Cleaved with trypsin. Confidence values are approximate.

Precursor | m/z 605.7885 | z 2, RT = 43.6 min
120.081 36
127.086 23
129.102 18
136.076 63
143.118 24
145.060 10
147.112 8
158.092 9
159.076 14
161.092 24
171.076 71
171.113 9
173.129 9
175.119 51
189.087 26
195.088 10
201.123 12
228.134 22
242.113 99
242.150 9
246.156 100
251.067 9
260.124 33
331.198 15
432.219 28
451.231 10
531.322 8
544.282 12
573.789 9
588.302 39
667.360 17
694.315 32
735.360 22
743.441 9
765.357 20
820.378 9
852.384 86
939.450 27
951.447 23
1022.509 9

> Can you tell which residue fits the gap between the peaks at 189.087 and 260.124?
Measured gap 71.037 versus residue mass 71.037: a match to alanine (A).

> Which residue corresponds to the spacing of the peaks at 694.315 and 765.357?
For a gap of 71.042, the match is alanine (A), with residue mass 71.037.

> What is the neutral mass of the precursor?
Applying (m/z − 1.00728) × 2 yields 1209.562 Da.

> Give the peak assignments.
120.081  immonium F
143.118  internal AV-CO
158.092  y1-NH3
159.076  internal SA
161.092  a2
171.076  b2-H2O
171.113  internal AV
175.119  y1
189.087  b2
242.113  b3-H2O
246.156  y2
260.124  b3
432.219  y4
694.315  y6
765.357  y7
852.384  y8
951.447  y9

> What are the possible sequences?
TSAVSAFDADAR (secure)

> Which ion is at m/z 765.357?
The peak at m/z 765.357 comes from y7, that is, the last 7 residues (AFDADAR), charge 1+.

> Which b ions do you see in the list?
b2 and b3.

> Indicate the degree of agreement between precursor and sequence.
Using the theoretical m/z of 605.7886, one obtains an error of -0.1 ppm.